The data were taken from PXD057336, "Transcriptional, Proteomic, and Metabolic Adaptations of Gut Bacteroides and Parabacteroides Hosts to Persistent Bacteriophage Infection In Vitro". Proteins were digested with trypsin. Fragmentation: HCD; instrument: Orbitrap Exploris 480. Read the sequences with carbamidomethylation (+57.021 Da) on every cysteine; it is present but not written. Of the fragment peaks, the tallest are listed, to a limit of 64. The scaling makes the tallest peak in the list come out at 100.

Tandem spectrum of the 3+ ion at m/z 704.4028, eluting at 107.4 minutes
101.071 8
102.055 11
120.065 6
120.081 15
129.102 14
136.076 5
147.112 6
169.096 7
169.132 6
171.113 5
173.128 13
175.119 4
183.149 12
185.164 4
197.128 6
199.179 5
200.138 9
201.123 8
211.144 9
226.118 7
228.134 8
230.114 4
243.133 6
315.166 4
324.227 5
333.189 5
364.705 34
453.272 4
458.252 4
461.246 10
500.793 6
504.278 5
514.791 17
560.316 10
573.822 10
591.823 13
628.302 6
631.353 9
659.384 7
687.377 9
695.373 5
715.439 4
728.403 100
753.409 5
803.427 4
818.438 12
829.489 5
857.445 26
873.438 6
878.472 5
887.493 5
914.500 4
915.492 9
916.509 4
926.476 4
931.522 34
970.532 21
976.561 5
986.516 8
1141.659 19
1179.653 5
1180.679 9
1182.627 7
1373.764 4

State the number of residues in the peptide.
A total of 19 residues.

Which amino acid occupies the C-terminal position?
Residue: arginine (R).

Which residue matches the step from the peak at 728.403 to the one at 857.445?
The peaks are 129.042 apart, matching glutamate (E) with residue mass 129.043.

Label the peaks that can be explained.
y1 175.119, y3 333.189, y4 461.246, y5 560.316, y6 631.353, y7 728.403, y7++ 364.705, y8 857.445, y9 970.532, b2 201.123, b3 315.166, b7 818.438, b8 931.522, b9++ 514.791, b10 1141.659, b8-NH3 914.500, a2 173.128, PA internal 169.096, AV internal 171.113, LP-CO internal 183.149, NL-CO internal 200.138, LP internal 211.144, NL internal 228.134, QT internal 230.114, LE internal 243.133, LPI internal 324.227, PILE internal 453.272, LKDF internal 504.278, immonium Q 101.071, immonium E 102.055, immonium F 120.081

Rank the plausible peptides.
  ISNLKDFLPILEPAVQTGR | 0.99

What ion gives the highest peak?
The peak at m/z 728.403 is y7: the last 7 residues (PAVQTGR), charge 1+.

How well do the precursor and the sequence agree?
A theoretical m/z of 704.4002 puts the error at +3.8 ppm.

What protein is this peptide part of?
Chaperonin GroEL (groEL, Q8A6P8, Bacteroides thetaiotaomicron), residues 227 to 245 (not unique: other genes encoding it, 4).

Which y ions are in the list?
y1, y3, y4, y5, y6, y7, y8 and y9.